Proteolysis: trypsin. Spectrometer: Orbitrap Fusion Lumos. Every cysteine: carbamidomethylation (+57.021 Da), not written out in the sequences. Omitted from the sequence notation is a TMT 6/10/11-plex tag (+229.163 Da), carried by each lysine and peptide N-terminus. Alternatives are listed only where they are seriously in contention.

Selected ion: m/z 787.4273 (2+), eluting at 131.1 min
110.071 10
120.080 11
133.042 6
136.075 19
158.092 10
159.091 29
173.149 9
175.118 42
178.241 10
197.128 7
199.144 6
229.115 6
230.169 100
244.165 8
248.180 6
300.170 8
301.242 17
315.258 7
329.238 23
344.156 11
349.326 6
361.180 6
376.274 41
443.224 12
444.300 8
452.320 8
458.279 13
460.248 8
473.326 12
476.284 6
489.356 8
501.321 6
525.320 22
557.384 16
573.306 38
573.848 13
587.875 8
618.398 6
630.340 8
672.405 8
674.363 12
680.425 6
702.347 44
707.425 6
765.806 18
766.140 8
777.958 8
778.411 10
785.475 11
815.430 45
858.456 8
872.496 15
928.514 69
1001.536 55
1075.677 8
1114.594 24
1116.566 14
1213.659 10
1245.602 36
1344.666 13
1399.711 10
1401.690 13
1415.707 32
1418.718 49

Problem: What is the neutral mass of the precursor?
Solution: Take the m/z, subtract 1.00728, multiply what remains by 2, and you get 1572.840 Da.

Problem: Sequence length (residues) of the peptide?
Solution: Residue count: 11.

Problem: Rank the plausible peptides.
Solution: VEDEILWVGER
Chance of being right: 0.99

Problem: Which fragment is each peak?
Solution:
mz,ion
230.169,whole tag
928.514,b6
1001.536,y8
815.430,b5
702.347,b4
175.118,y1
573.306,b3
1245.602,y10
159.091,immonium W
1114.594,b7
329.238,b1
301.242,a1
872.496,y7
1116.566,y9
458.279,b2
443.224,y4-NH3
344.156,y3-NH3
778.411,precursor-H2O++
158.092,y1-NH3
1213.659,b8
460.248,y4
300.170,internal-LW
361.180,y3

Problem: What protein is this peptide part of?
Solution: Spectrin beta chain (SPTBN1, A0ABI7VQT8), residues 1496 to 1506.

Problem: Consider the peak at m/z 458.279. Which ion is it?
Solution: The signal at m/z 458.279 corresponds to b2, namely the first 2 residues (VE), charge 1+.

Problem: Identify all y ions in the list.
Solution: y1, y3, y4, y7, y8, y9 and y10.